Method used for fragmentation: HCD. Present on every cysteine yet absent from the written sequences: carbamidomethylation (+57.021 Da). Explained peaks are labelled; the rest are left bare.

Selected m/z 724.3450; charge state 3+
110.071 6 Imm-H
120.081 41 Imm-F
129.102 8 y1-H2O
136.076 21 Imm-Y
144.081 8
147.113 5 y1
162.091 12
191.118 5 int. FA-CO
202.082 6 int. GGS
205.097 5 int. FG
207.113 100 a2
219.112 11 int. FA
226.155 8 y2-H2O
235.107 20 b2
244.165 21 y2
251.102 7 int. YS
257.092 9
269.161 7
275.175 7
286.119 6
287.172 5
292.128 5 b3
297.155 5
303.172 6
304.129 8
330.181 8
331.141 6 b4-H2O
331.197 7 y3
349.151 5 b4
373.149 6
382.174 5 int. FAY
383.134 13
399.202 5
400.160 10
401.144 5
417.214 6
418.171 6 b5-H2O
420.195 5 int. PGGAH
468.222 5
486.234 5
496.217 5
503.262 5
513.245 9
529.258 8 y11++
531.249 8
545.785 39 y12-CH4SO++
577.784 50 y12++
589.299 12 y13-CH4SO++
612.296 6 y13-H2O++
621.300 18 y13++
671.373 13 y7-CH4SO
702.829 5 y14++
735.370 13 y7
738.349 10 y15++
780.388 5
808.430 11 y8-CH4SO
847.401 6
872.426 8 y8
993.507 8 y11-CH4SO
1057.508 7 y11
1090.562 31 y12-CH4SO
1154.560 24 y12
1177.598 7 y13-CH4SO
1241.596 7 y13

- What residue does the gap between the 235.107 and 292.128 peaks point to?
  With a residue mass of 57.021, glycine (G) matches the gap of 57.021.

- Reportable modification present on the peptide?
  Yes, this peptide has oxidation on M17.

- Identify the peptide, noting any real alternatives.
  SFGGSLFAYSPGGAHGM(ox)LSSPK (99%)

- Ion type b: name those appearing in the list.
  b2, b3 and b4.